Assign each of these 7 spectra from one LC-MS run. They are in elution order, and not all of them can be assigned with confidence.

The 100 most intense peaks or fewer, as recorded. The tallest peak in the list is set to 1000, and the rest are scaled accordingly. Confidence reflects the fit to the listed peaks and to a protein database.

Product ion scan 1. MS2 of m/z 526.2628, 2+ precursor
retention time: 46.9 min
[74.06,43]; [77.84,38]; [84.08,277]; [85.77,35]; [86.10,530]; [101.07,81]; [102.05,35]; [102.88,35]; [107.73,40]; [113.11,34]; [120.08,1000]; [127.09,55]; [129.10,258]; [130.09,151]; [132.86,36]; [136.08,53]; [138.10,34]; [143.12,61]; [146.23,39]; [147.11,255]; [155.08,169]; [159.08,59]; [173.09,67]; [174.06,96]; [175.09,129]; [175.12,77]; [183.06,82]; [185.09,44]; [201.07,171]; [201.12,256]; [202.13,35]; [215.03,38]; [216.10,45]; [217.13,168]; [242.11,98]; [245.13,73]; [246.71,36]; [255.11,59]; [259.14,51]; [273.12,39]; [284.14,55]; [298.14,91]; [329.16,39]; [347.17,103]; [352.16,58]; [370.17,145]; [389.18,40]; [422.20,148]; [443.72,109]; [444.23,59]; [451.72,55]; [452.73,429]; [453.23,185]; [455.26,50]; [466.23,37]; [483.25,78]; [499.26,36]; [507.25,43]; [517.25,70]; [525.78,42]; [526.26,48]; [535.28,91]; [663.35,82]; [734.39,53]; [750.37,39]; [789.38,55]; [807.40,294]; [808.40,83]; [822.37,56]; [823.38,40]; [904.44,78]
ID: FPGSQLGW[Dioxidation]K - 0.90
Modified residues: dioxidation on W8 | Chemical formula: C49H70N12O14 | Mass error: -2.3 ppm | Share of listed intensity explained: 71% | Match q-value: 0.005 | Neutral mass: 1050.511 Da
Matched peaks:
  84.08 K-NH3 immonium
  86.10 L/I immonium
  101.07 Q immonium
  120.08 F immonium
  127.09 internal-PG-CO
  129.10 y1-H2O
  130.09 y1-NH3
  147.11 y1
  155.08 internal-PG
  216.10 internal-SQ
  217.13 a2
  242.11 internal-PGS
  245.13 b2
  255.11 internal-GSQ-H2O
  273.12 internal-GSQ
  284.14 b3-H2O
  347.17 y2-H2O
  370.17 internal-PGSQ
  389.18 b4
  422.20 y3
  443.72 y8-H2O^2+
  444.23 y8-H2O^2+ isotope
  452.73 y8^2+
  453.23 y8^2+ isotope
  483.25 internal-PGSQL
  517.25 b5
  526.26 prec^2+
  535.28 y4
  663.35 y5
  750.37 y6
  789.38 y7-H2O
  807.40 y7
  808.40 y7 isotope
  904.44 y8

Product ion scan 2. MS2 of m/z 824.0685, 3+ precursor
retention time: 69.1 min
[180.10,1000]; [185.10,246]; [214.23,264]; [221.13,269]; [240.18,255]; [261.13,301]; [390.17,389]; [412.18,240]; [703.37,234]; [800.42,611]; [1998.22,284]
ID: LM[Oxidation]ELSGDAAGDILDNHPWLQEK picked at isotope +2 - 0.60
Neutral mass: 2469.184 Da (M+2 peak)
Matched peaks:
  261.13 b2
  390.17 b3
  703.37 y5
  800.42 y6

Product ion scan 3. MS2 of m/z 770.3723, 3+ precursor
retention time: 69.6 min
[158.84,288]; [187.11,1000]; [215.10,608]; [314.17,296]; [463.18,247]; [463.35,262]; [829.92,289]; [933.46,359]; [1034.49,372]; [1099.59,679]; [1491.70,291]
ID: DVVEFLNWAAEPEM[Oxidation]DDRKK picked at isotope +1 - 0.90
Modified residues: oxidation on M14 | Chemical formula: C101H154N26O34S | Share of listed intensity explained: 62% | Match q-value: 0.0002 | Neutral mass: 2308.095 Da (M+1 peak)
Matched peaks:
  187.11 a2
  215.10 b2
  314.17 b3
  933.46 y15^2+
  1034.49 y8
  1491.70 y12

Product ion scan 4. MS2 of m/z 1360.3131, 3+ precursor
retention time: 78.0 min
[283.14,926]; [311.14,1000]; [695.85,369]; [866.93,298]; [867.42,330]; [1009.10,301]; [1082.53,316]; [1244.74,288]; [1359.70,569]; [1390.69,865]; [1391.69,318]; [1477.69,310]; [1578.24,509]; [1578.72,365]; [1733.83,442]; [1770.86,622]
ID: YFIDPTSVSASEM[Oxidation]EAGVISGLSSPASSPGVGAEEEGKYVR picked at isotope +2 - 0.60
Neutral mass: 4077.917 Da (M+2 peak)
Matched peaks:
  283.14 a2
  311.14 b2
  695.85 y13^2+
  866.93 y17^2+
  1082.53 y22^2+
  1390.69 y13
  1391.69 y13 isotope

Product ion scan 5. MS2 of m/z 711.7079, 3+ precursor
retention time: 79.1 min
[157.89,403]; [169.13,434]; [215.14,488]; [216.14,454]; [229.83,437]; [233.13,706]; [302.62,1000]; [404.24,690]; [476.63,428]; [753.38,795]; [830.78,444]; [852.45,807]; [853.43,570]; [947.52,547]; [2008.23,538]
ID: TNKFTQAFQTIVDAYGISK picked at isotope +1 - 0.60
Neutral mass: 2132.102 Da (M+1 peak)
Matched peaks:
  216.14 y2-H2O
  404.24 y4
  753.38 y7
  852.45 y8
  947.52 y9-H2O

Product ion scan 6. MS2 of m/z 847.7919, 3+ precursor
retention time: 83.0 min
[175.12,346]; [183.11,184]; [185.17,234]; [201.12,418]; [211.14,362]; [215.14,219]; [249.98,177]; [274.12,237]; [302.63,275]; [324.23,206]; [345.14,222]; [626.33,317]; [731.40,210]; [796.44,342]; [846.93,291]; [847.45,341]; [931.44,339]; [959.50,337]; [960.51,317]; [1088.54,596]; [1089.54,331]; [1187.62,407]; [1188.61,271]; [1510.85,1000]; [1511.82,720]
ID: VTLC[Carbamidomethyl]LSQEVPLLVEYGLGSGHLR picked at isotope +1 - 0.90
Modified residues: carbamidomethylation on C4 | Chemical formula: C113H186N30O34S | Share of listed intensity explained: 78% | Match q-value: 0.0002 | Neutral mass: 2540.354 Da (M+1 peak)
Matched peaks:
  175.12 y1
  183.11 b2-H2O
  201.12 b2
  211.14 internal-PL
  215.14 internal-TL
  274.12 internal-LC[Carbamidomethyl]
  324.23 internal-PLL
  345.14 internal-SQE
  626.33 y6
  796.44 y8
  847.45 prec^3+
  931.44 b8
  959.50 y9
  960.51 y9 isotope
  1088.54 y10
  1089.54 y10 isotope
  1187.62 y11
  1188.61 y11 isotope
  1510.85 y14

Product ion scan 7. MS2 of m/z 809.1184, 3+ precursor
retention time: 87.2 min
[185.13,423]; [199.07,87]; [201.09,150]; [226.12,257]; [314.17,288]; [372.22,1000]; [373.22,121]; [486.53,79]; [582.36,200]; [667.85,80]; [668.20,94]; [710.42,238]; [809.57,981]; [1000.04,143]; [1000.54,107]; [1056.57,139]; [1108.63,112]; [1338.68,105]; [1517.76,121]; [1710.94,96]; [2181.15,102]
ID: LAEIDLTLAQQVAEVVGAPIPQK, carrying a sodium ion in place of a proton (+21.982 Da) at an undetermined site - 0.40
Neutral mass: 2424.333 Da
Matched peaks:
  185.13 b2
  201.09 internal-AE
  226.12 internal-PQ
  314.17 b3
  372.22 y3
  373.22 y3 isotope
  582.36 y5
  710.42 y7
  1000.04 y19^2+
  1000.54 y19^2+ isotope
  1056.57 y20^2+
  1108.63 y11
  1517.76 b14

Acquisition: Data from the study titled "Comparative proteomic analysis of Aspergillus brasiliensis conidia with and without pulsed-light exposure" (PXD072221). Organism of origin: Aspergillus brasiliensis CBS 101740. Proteins briefly migrated in SDS-PAGE, excised as a single band, cysteines alkylated, trypsin digested; label-free LC-MS/MS on a Q Exactive HF. Experimental condition: strain: CBS 101740; material: conidia; treatment: pulsed light; dose: 1.24 J/cm2. enzyme=trypsin. The peptides were measured on Q Exactive HF.